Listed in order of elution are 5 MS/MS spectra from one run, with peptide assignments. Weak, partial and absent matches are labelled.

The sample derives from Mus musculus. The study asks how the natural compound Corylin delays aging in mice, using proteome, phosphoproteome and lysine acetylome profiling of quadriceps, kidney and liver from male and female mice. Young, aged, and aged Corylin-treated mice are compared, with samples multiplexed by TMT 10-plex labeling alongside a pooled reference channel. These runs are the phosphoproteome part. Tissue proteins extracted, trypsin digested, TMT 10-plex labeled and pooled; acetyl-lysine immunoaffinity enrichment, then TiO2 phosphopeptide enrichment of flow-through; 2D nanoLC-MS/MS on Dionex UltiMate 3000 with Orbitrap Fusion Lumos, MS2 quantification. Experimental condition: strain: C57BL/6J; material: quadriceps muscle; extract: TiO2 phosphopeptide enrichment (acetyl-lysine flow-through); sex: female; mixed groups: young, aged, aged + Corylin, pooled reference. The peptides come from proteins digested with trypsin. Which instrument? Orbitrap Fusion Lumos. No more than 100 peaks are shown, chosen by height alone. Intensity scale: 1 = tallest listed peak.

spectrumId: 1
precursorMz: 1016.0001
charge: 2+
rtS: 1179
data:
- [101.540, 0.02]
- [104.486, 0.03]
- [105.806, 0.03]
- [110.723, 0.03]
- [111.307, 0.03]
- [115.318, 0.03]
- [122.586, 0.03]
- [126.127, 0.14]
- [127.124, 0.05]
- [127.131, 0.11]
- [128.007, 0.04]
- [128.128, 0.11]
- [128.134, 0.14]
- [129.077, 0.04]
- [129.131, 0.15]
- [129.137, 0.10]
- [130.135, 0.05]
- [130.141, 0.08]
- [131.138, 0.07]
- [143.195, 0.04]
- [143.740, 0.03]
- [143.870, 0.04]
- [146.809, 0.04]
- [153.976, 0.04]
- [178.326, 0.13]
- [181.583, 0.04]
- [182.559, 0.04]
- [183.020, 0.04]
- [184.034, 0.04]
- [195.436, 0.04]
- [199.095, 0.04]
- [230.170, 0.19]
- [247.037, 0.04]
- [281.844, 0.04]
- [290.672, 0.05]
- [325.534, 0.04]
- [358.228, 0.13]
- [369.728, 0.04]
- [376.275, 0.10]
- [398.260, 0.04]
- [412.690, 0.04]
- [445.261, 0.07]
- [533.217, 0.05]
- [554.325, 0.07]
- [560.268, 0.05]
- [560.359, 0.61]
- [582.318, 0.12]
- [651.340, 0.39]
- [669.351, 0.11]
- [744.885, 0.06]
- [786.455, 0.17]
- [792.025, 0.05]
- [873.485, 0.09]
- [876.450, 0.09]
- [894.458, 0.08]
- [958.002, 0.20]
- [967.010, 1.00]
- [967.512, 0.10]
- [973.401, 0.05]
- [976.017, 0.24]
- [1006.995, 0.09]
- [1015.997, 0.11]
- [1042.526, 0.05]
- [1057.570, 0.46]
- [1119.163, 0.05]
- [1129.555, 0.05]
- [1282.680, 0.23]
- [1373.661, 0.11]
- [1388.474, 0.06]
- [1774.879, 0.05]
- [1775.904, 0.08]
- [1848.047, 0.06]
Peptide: [TMT6plex]-QSHS[Phospho]PQPSSPEPSK[TMT6plex]
Probability correct: 99%
Theoretical neutral mass: 2029.9876 Da
Error: -1.0 ppm
From protein: Junctophilin-1 (Jph1, Q9ET80)
Ion assignments: 376.275: y(1) +K[TMT6plex], 560.359: y(3) +PS, 786.455: y(5) +PE, 873.485: y(6) +S, 1057.570: y(8) +PS, 1282.680: y(10) +PQ, 358.228: b(1) +[TMT6plex]-Q, 445.261: b(2) +S, 582.318: b(3) +H, 744.885: y(12)-H3PO4 2+, 651.340: b(4)-H3PO4, 876.450: b(6)-H3PO4, 1373.661: b(11)-H3PO4, 554.325: a(3), 967.010: parent-H3PO4 2+, 1006.995: parent-H2O 2+, 1015.997: parent 2+, 230.170: whole tag, 126.127: tag reporter, 127.124: tag reporter, 127.131: tag reporter, 128.128: tag reporter, 128.134: tag reporter, 129.131: tag reporter, 129.137: tag reporter, 130.135: tag reporter, 130.141: tag reporter, 131.138: tag reporter, 967.512: parent-H3PO4 2+ M+1

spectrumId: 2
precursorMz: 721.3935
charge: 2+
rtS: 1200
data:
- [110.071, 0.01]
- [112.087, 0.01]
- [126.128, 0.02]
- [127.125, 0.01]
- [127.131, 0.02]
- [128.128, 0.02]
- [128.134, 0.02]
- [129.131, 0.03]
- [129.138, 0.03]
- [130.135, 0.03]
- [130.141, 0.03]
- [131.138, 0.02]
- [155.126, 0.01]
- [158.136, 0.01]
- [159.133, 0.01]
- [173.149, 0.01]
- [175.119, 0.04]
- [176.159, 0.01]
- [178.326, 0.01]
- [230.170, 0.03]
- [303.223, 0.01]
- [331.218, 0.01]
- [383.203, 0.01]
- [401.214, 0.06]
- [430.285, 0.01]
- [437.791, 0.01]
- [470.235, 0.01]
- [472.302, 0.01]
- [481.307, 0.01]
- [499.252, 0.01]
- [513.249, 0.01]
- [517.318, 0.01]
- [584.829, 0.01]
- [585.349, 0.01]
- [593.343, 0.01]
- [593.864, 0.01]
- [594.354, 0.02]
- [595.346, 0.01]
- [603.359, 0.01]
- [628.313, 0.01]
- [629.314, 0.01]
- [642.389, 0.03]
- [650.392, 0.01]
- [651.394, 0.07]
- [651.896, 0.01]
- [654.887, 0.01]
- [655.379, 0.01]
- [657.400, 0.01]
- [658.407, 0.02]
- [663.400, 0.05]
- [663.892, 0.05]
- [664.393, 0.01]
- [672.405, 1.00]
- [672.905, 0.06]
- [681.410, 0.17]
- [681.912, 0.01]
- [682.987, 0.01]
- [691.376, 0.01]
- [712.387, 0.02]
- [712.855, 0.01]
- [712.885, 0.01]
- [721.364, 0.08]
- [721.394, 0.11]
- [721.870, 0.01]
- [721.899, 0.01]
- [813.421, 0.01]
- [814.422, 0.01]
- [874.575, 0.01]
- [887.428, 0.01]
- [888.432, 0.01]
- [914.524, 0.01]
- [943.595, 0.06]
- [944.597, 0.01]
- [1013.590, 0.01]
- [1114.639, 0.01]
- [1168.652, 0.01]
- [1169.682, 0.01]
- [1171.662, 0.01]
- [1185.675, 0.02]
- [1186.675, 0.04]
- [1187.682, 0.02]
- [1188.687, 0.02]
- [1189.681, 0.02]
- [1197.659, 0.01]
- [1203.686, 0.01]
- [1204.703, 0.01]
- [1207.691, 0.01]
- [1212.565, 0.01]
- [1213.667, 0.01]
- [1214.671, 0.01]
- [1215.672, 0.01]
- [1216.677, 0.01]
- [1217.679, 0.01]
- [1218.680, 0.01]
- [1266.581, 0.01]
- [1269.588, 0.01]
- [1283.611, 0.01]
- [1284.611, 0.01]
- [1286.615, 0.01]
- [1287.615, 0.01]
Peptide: [TMT6plex]-TVSK[TMT6plex]S[Phospho]PER
Probability correct: 70%
Close rivals: [TMT6plex]-T[Phospho]VSK[TMT6plex]SPER 10%; [TMT6plex]-TVS[Phospho]K[TMT6plex]SPER 10%
These differ only in where the modification sits.
From protein: AT-rich interactive domain-containing protein 4B (Arid4b, A2CG63)
Ion assignments, assuming the first: 175.119: y(1) +R, 401.214: y(3) +PE, 331.218: b(1) +[TMT6plex]-T, 430.285: b(2) +V, 517.318: b(3) +S, 874.575: b(4) +K[TMT6plex], 437.791: b(4) 2+, 383.203: y(3)-H2O, 470.235: y(4)-H3PO4, 914.524: y(6)-H3PO4, 1013.590: y(7)-H3PO4, 943.595: b(5)-H3PO4, 472.302: b(5)-H3PO4 2+, 1169.682: b(7)-H3PO4, 585.349: b(7)-H3PO4 2+, 303.223: a(1), 672.405: parent-H3PO4 2+, 712.387: parent-H2O 2+, 721.394: parent 2+, 112.087: immonium R-NH3, 230.170: whole tag, 126.128: tag reporter, 127.125: tag reporter, 127.131: tag reporter, 128.128: tag reporter, 128.134: tag reporter, 129.131: tag reporter, 129.138: tag reporter, 130.135: tag reporter, 130.141: tag reporter, 131.138: tag reporter, 672.905: parent-H3PO4 2+ M+1, 712.885: parent-H2O 2+ M+1, 721.899: parent 2+ M+1, 944.597: b(5)-H3PO4 M+1

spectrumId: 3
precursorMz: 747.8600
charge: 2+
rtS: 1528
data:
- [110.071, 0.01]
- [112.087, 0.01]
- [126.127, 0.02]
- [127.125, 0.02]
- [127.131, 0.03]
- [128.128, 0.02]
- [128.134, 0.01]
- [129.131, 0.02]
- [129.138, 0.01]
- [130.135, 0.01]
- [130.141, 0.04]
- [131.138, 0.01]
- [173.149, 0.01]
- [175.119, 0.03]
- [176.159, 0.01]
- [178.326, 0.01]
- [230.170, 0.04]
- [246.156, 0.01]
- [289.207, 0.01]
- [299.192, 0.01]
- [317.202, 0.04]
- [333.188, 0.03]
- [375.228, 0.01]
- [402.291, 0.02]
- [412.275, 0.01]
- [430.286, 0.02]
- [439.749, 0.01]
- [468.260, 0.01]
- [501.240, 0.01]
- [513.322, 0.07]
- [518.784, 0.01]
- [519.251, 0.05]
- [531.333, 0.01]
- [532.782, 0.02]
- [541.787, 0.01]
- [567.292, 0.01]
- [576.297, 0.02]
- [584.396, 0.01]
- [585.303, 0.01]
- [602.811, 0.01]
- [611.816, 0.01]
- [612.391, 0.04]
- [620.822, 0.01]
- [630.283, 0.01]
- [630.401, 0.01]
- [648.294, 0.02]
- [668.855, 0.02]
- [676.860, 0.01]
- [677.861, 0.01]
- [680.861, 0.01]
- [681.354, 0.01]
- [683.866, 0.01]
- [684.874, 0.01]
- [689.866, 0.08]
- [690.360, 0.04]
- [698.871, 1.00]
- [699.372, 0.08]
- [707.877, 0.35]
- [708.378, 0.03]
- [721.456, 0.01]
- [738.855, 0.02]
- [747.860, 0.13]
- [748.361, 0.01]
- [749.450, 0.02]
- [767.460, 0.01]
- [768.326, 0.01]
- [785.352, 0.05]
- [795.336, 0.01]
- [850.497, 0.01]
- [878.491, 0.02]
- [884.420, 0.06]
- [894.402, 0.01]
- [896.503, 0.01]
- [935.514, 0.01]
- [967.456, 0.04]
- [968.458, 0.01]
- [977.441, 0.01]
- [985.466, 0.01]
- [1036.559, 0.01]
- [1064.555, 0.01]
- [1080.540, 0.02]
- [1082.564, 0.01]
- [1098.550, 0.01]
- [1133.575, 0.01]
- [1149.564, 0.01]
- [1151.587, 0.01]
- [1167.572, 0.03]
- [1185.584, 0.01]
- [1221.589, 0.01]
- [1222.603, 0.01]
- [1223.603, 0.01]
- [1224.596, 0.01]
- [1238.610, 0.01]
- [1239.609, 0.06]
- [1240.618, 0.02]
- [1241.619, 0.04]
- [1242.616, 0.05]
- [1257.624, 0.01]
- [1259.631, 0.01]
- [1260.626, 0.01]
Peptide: [TMT6plex]-SIT[Phospho]VHEGESAR
Probability correct: 99%
Theoretical neutral mass: 1493.7078 Da
Error: -1.6 ppm
From protein: Titin (Ttn, A2ASS6)
Ion assignments: 175.119: y(1) +R, 246.156: y(2) +A, 333.188: y(3) +S, 519.251: y(5) +GE, 648.294: y(6) +E, 785.352: y(7) +H, 884.420: y(8) +V, 317.202: b(1) +[TMT6plex]-S, 430.286: b(2) +I, 501.240: y(5)-H2O, 630.283: y(6)-H2O, 768.326: y(7)-NH3, 967.456: y(9)-H3PO4, 1080.540: y(10)-H3PO4, 412.275: b(2)-H2O, 513.322: b(3)-H3PO4, 612.391: b(4)-H3PO4, 375.228: b(5)-H3PO4 2+, 878.491: b(6)-H3PO4, 439.749: b(6)-H3PO4 2+, 935.514: b(7)-H3PO4, 468.260: b(7)-H3PO4 2+, 1064.555: b(8)-H3PO4, 532.782: b(8)-H3PO4 2+, 1151.587: b(9)-H3PO4, 576.297: b(9)-H3PO4 2+, 611.816: b(10)-H3PO4 2+, 289.207: a(1), 402.291: a(2), 698.871: parent-H3PO4 2+, 738.855: parent-H2O 2+, 747.860: parent 2+, 110.071: immonium H, 112.087: immonium R-NH3, 230.170: whole tag, 126.127: tag reporter, 127.125: tag reporter, 127.131: tag reporter, 128.128: tag reporter, 128.134: tag reporter, 129.131: tag reporter, 129.138: tag reporter, 130.135: tag reporter, 130.141: tag reporter, 131.138: tag reporter, 699.372: parent-H3PO4 2+ M+1, 748.361: parent 2+ M+1, 968.458: y(9)-H3PO4 M+1

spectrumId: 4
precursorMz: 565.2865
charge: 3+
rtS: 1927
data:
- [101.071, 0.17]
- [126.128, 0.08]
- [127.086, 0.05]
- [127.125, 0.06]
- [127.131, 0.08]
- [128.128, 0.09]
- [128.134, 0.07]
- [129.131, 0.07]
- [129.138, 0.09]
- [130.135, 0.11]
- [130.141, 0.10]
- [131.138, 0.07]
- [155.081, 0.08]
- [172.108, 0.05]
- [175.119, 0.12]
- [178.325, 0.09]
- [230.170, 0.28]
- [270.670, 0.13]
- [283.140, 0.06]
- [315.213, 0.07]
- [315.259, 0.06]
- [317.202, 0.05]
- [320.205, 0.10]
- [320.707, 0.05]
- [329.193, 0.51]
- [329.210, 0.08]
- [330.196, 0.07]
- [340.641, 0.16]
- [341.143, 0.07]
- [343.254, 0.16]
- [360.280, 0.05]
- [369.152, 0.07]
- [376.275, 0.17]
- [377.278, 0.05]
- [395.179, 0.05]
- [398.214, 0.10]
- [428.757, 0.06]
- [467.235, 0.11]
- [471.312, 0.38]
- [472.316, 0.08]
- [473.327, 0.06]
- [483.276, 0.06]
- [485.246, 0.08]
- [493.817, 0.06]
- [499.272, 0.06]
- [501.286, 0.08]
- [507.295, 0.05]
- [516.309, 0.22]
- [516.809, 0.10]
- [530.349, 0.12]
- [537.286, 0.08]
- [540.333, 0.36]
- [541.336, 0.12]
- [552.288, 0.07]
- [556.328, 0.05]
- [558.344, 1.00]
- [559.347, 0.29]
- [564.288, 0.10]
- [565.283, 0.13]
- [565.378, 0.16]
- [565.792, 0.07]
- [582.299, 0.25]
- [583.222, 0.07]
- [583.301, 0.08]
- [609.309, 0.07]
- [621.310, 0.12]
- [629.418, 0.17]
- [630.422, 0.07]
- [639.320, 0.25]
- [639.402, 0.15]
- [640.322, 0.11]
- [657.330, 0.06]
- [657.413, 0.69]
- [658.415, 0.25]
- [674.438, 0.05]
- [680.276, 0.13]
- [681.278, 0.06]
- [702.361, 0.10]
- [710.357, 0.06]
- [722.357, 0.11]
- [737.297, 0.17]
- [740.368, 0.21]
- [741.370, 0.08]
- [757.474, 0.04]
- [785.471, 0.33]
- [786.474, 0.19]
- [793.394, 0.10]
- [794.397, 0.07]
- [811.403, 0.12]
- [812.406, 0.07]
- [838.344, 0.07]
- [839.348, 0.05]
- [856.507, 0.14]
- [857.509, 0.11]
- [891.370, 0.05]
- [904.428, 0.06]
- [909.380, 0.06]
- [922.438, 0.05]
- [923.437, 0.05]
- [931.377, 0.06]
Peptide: [TMT6plex]-LQSVQATGPSS[Phospho]PGR
Probability correct: 99%
Theoretical neutral mass: 1692.8399 Da
Error: -1.3 ppm
From protein: Mutated in colorectal cancers (Mcc, E9PWI3)
Ion assignments: 175.119: y(1) +R, 329.193: y(3) +PG, 583.222: y(5) +SS[Phospho], 680.276: y(6) +P, 340.641: y(6) 2+, 737.297: y(7) +G, 369.152: y(7) 2+, 838.344: y(8) +T, 909.380: y(9) +A, 343.254: b(1) +[TMT6plex]-L, 471.312: b(2) +Q, 558.344: b(3) +S, 657.413: b(4) +V, 785.471: b(5) +Q, 856.507: b(6) +A, 398.214: y(4)-H3PO4, 485.246: y(5)-H3PO4, 582.299: y(6)-H3PO4, 639.320: y(7)-H3PO4, 740.368: y(8)-H3PO4, 811.403: y(9)-H3PO4, 891.370: y(9)-H2O, 540.333: b(3)-H2O, 639.402: b(4)-H2O, 315.259: a(1), 530.349: a(3), 629.418: a(4), 757.474: a(5), 565.283: parent 3+, 127.086: GP-CO internal, 155.081: GP internal, 101.071: immonium Q, 230.170: whole tag, 126.128: tag reporter, 127.125: tag reporter, 127.131: tag reporter, 128.128: tag reporter, 128.134: tag reporter, 129.131: tag reporter, 129.138: tag reporter, 130.135: tag reporter, 130.141: tag reporter, 131.138: tag reporter, 330.196: y(3) M+1, 341.143: y(6) 2+ M+1, 472.316: b(2) M+1, 541.336: b(3)-H2O M+1, 559.347: b(3) M+1, 583.301: y(6)-H3PO4 M+1, 630.422: a(4) M+1, 640.322: y(7)-H3PO4 M+1, 658.415: b(4) M+1, 681.278: y(6) M+1, 741.370: y(8)-H3PO4 M+1, 786.474: b(5) M+1, 812.406: y(9)-H3PO4 M+1, 839.348: y(8) M+1, 857.509: b(6) M+1

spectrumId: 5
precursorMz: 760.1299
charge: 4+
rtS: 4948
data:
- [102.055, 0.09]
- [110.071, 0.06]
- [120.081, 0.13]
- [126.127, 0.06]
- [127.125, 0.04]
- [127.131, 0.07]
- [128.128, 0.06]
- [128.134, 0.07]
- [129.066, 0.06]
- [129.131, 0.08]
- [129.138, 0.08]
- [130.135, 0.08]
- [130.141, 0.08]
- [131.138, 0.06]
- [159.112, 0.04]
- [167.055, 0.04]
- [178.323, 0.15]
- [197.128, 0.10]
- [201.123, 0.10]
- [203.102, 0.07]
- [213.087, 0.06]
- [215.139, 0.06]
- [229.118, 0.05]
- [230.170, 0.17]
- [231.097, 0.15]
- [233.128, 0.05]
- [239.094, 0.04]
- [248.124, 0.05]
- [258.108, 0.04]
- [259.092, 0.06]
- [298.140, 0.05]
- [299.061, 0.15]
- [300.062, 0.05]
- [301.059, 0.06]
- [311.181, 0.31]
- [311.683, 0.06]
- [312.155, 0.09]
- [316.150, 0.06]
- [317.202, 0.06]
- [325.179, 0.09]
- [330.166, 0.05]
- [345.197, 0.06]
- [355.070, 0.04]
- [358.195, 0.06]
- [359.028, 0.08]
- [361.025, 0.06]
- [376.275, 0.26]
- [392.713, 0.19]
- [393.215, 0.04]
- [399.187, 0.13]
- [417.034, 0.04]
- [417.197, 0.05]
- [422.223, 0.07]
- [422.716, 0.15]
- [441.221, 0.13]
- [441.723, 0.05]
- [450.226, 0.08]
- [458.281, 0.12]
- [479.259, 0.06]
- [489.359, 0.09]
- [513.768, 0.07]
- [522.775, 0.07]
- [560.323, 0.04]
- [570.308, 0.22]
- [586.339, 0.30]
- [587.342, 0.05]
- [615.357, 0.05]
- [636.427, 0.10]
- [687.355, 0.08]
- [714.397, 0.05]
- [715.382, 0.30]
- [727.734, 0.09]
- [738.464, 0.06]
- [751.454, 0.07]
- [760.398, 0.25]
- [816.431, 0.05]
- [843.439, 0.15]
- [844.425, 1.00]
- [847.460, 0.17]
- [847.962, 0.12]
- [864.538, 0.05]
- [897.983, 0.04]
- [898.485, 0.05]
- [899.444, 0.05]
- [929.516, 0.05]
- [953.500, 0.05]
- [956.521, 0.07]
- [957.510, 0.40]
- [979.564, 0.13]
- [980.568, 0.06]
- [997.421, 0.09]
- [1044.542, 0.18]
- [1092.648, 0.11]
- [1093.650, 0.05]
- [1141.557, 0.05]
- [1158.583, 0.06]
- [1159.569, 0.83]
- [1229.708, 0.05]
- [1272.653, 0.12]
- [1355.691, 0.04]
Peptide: [TMT6plex]-SPSSPY[Phospho]SVETPYGFHLDLDFLK[TMT6plex]
Probability correct: 55%
Close rivals: [TMT6plex]-SPSS[Phospho]PYSVETPYGFHLDLDFLK[TMT6plex] 35%; [TMT6plex]-SPS[Phospho]SPYSVETPYGFHLDLDFLK[TMT6plex] 10%
These differ only in where the modification sits.
From protein: KN motif and ankyrin repeat domain-containing protein 3 (Kank3, Q9Z1P7)
Ion assignments, assuming the first: 376.275: y(1) +K[TMT6plex], 489.359: y(2) +L, 636.427: y(3) +F, 751.454: y(4) +D, 864.538: y(5) +L, 979.564: y(6) +D, 1092.648: y(7) +L, 1229.708: y(8) +H, 615.357: y(8) 2+, 847.460: y(12) 2+, 897.983: y(13) 2+ +T, 317.202: b(1) +[TMT6plex]-S, 953.500: y(14)-H2O 2+, 570.308: b(4)-H2O, 997.421: b(7)-H2O, 102.055: immonium E, 110.071: immonium H, 120.081: immonium F, 230.170: whole tag, 126.127: tag reporter, 127.125: tag reporter, 127.131: tag reporter, 128.128: tag reporter, 128.134: tag reporter, 129.131: tag reporter, 129.138: tag reporter, 130.135: tag reporter, 130.141: tag reporter, 131.138: tag reporter, 847.962: y(12) 2+ M+1, 898.485: y(13) 2+ M+1, 980.568: y(6) M+1, 1093.650: y(7) M+1